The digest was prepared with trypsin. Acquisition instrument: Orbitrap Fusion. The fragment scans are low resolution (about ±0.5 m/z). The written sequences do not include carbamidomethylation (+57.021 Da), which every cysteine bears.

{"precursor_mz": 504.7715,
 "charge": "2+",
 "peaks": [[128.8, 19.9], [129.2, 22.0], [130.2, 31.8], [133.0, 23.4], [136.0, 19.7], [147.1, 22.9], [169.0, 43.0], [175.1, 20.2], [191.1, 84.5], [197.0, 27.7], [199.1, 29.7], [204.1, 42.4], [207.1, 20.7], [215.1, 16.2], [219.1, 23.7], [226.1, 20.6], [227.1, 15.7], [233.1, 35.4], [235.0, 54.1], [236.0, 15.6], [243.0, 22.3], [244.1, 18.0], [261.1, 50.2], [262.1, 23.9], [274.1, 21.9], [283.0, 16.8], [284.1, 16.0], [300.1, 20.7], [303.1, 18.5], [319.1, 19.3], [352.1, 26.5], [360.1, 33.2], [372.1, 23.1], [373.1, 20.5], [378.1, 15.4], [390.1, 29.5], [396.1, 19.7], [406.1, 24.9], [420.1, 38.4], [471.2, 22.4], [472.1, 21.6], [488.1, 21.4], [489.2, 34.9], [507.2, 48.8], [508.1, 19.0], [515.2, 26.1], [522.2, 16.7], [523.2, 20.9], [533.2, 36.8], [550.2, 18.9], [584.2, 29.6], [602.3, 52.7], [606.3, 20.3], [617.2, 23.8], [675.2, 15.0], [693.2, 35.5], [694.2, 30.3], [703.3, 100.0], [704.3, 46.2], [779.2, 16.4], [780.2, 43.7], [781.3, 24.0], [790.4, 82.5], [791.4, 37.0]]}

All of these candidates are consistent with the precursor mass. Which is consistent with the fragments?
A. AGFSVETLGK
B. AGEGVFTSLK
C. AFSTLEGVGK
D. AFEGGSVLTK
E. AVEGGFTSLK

Option C. The b and y ion matches total 4 for A, 3 for B, 11 for C, 6 for D and 3 for E.

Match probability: 0.99
Annotated peaks:
147.1 y1
191.1 a2
204.1 y2
219.1 b2
303.1 y3
352.1 y7^2+
360.1 y4
471.2 y5-H2O
489.2 y5
602.3 y6
703.3 y7
704.3 y7 M+1
790.4 y8
791.4 y8 M+1